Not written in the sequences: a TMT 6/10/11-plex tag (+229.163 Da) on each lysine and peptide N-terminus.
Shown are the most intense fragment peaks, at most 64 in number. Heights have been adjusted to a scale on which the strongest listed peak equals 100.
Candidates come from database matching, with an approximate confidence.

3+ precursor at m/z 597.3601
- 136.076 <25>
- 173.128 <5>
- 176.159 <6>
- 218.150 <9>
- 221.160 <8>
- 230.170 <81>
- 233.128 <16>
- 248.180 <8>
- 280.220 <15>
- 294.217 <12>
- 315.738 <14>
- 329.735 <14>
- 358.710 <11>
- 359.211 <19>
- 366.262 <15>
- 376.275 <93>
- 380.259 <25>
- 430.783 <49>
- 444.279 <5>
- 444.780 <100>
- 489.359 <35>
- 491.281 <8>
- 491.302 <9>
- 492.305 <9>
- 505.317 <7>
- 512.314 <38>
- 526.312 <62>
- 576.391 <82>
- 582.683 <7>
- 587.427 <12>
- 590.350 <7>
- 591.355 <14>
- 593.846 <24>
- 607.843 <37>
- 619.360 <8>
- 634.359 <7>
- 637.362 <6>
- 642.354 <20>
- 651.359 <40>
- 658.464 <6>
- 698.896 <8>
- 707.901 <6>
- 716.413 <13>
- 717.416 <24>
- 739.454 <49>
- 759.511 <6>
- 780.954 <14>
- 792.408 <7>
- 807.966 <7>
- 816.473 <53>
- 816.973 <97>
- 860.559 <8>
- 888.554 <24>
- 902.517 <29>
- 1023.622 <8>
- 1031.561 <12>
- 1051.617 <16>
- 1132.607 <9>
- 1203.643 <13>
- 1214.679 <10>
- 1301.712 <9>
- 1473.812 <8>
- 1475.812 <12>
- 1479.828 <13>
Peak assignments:
376.275 y1
489.359 y2
576.391 y3
739.454 y4
902.517 y5
1031.561 y6
1132.607 y7
1203.643 y8
587.427 b1
294.217 b1^2+
658.464 b2
329.735 b2^2+
759.511 b3
380.259 b3^2+
888.554 b4
444.780 b4^2+
1051.617 b5
526.312 b5^2+
1214.679 b6
607.843 b6^2+
1301.712 b7
651.359 b7^2+
707.901 b8^2+
642.354 b7-H2O^2+
698.896 b8-H2O^2+
860.559 a4
1023.622 a5
591.355 parent-H2O^3+
136.076 immonium Y
230.170 tag ion
Assignment: KATEYYSIK
Probability correct: 99%
Molecular formula: C75[13C]12H139N14[15N]3O22
Explained intensity: 61%
Backbone bonds with an ion: 8 of 8

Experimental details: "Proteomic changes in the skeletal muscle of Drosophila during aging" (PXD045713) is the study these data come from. Sample from Drosophila melanogaster. Experimental condition: run type: fraction series; strain: w1118; material: thorax (skeletal muscle), male; mixed conditions: age 1 week and 8 weeks; fraction: 3. Digested with trypsin. Fragment spectra were generated by HCD and measured on Orbitrap Fusion.